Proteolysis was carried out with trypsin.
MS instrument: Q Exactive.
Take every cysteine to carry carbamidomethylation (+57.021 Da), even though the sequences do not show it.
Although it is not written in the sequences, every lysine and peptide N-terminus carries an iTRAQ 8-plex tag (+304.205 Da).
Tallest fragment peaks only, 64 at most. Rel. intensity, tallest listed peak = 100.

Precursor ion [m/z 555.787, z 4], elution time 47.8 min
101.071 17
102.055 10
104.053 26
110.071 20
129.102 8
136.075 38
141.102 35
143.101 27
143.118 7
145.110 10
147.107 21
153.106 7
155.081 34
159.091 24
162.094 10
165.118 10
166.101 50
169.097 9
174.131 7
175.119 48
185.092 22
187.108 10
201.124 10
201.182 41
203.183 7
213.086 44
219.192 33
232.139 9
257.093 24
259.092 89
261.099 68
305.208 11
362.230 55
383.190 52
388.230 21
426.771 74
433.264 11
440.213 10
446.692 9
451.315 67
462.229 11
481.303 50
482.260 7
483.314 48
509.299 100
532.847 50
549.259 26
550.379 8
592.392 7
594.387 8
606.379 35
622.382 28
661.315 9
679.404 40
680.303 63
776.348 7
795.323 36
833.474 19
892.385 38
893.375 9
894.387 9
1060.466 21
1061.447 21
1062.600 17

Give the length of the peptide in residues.
Peptide length = 19 residues.

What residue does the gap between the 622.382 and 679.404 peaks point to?
gap=57.022; residue=glycine (G); residue mass=57.021

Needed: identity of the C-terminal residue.
It is arginine (R).

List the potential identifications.
  GFIGPGIDVPAPDMSTGER | 99%

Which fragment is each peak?
y1 175.119
y4 462.229
y5 549.259
y6 680.303
y7 795.323
y8 892.385
y8(2+) 446.692
y10 1060.466
b1 362.230
b2 509.299
b3 622.382
b4 679.404
b6 833.474
a2 481.303
a3 594.387
int PGID 383.190
int PGIDV 482.260
immonium E 102.055
immonium M 104.053

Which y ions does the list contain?
y1, y4, y5, y6, y7, y8 and y10.